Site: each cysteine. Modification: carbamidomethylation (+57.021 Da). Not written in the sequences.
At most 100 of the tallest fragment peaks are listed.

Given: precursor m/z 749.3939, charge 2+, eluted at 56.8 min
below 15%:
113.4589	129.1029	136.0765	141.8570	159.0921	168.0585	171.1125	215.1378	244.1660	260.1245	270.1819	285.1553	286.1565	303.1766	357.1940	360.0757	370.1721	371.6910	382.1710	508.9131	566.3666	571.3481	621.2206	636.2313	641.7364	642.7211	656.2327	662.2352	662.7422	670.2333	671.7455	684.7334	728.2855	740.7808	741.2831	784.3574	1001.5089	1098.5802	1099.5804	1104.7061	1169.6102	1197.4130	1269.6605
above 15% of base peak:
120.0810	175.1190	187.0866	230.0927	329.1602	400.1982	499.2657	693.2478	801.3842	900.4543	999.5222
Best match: (carb)-WVAVVVPSGQEQR, 99%
Elemental formula: C66H104N20O20; Error: -0.2 ppm; Order not shown by the fragments: P7-E11
Peak assignments: 159.0921: imm. W, 171.1125: internal-VA, 175.1190: y1, 230.0927: b1, 270.1819: internal-VAV, 303.1766: y2, 329.1602: b2, 370.1721: internal-PSGQ, 400.1982: b3, 499.2657: b4, 784.3574: y7-NH3, 801.3842: y7, 900.4543: y8, 999.5222: y9, 1098.5802: y10, 1099.5804: y10 M+1

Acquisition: The sample is from Homo sapiens. Sample conditions: material: lung tissue; clinical group: lung squamous cell carcinoma tumor; method: label-free LC-MS/MS, Q Exactive, basic reversed-phase fractionation; fraction: bRPLC fraction 02. Fragmented by HCD.